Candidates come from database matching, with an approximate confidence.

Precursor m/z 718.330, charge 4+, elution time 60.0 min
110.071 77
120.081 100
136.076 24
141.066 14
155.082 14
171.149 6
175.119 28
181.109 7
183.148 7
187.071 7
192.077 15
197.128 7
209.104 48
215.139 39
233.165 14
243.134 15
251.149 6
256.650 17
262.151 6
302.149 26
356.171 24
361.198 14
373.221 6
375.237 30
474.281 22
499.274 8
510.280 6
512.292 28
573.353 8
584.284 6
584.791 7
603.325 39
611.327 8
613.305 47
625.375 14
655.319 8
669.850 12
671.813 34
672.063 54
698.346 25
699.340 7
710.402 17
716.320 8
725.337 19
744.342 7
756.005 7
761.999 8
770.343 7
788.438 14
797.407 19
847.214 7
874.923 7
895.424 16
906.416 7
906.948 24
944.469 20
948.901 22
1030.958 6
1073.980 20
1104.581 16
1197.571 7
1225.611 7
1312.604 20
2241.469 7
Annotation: y1 at 175.119 | y2 at 262.151 | y3 at 375.237 | y4 at 512.292 | y4²⁺ at 256.650 | y5 at 625.375 | y6 at 788.438 | y10 at 1312.604 | y11²⁺ at 725.337 | y18²⁺ at 1073.980 | y18³⁺ at 716.320 | y19³⁺ at 761.999 | y23³⁺ at 895.424 | y23⁴⁺ at 671.813 | b2 at 187.071 | b12 at 1197.571 | int PGF at 302.149 | immonium H at 110.071 | immonium F at 120.081 | immonium Y at 136.076 | y23⁴⁺ 13C at 672.063
Proposed peptide: ADPGFVHSDGTISHHDMYDYLHLSR, probability 0.99
Modifications: none | Explained intensity: 47% | Protein's organism: Homo sapiens | Measured neutral mass: 2869.291 Da | Order taken from the database: A1-D2, P3-V6, S8-I12, S13-H14, D16-D19

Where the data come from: Sample: Homo sapiens. Fragmentation used: HCD.